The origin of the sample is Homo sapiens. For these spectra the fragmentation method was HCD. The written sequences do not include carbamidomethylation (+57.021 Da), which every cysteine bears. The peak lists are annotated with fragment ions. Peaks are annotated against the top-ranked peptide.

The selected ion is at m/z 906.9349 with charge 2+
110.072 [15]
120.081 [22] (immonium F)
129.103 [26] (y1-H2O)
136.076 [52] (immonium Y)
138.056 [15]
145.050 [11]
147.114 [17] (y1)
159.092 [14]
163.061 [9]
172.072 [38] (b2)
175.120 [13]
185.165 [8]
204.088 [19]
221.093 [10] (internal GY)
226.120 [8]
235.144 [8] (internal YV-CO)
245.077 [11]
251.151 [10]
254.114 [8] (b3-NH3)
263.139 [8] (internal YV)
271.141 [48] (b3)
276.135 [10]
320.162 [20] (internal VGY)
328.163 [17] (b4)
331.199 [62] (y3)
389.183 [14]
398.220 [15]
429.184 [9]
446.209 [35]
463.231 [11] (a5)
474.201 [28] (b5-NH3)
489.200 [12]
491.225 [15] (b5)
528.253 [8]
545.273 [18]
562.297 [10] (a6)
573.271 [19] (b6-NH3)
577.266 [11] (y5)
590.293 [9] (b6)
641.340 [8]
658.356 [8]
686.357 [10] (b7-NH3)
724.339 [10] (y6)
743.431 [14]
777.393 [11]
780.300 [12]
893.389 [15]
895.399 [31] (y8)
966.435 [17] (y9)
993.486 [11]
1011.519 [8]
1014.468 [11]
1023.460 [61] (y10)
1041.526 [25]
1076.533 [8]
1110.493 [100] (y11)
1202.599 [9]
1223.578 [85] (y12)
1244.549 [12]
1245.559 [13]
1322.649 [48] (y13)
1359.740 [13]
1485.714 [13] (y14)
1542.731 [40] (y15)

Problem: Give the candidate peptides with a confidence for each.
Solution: NGVGYVLSGAGNFMDPSK (almost certain)

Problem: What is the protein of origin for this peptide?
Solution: Tartrate-resistant acid phosphatase type 5 (ACP5, P13686), residues 251 to 268.

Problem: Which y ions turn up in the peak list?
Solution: y1, y3, y5, y6, y8, y9, y10, y11, y12, y13, y14 and y15.

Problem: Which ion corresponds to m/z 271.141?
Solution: The annotation at m/z 271.141 is b3, which stands for the first 3 residues (NGV), charge 1+.

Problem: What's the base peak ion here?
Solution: The ion y11 accounts for m/z 1110.493: the last 11 residues (SGAGNFMDPSK), charge 1+.